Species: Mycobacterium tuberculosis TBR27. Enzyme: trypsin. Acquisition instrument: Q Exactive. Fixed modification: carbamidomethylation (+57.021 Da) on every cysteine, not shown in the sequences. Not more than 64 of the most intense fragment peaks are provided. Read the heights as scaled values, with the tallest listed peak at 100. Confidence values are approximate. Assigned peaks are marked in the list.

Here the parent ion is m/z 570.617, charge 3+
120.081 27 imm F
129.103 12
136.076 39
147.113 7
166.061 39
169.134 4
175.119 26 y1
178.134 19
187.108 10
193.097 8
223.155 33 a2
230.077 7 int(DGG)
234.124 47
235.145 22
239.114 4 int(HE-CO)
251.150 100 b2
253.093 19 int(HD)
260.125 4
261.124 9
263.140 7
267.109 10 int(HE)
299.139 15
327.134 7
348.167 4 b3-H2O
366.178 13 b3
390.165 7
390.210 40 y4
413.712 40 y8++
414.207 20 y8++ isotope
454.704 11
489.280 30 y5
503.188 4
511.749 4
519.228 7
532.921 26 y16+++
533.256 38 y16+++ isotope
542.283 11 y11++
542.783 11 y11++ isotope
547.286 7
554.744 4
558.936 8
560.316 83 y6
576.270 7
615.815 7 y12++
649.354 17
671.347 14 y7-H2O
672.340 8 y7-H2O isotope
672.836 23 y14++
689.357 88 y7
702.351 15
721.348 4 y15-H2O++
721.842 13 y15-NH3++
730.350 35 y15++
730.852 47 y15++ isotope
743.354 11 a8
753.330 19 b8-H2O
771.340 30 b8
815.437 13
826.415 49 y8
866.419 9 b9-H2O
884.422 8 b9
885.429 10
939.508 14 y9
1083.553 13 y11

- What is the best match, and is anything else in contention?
  LHDGGFGSLHEAVGSAR
Reliability: very high
Alternatives: none